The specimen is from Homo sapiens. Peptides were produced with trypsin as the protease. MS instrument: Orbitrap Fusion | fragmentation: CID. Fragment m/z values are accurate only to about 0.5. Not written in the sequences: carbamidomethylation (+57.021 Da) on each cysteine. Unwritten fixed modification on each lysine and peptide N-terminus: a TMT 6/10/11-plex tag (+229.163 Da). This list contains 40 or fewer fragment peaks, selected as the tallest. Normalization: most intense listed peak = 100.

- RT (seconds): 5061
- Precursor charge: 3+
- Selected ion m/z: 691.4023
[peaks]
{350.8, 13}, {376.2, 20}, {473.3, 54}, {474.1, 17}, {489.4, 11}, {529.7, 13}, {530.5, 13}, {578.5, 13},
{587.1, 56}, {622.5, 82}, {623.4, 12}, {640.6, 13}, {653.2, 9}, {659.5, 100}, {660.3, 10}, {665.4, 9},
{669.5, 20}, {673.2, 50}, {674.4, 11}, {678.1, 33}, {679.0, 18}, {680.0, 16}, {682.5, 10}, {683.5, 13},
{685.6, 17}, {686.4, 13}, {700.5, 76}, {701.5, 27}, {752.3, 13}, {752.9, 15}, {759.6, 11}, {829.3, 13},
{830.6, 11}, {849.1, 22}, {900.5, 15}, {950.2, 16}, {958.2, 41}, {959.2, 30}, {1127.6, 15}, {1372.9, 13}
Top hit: KENDLNAEPNLK
Chance of being right: 99%
Formula: C82[13C]12H157N20[15N]3O28
Share of listed intensity explained: 47%
Bond coverage: 8 of 11
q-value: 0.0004
From protein: Biorientation of chromosomes in cell division protein 1-like 1 (BOD1L1, Q8NFC6)
Species: Homo sapiens
Assignments: 350.8 y4 2+; 376.2 y1; 473.3 b4 2+; 489.4 y2; 529.7 b5 2+; 587.1 b6 2+; 622.5 b7 2+; 682.5 y4-H2O; 685.6 p-H2O 3+; 700.5 y4; 701.5 y4 isotope; 829.3 y5; 830.6 b3; 849.1 b11 2+; 900.5 y6; 1127.6 y8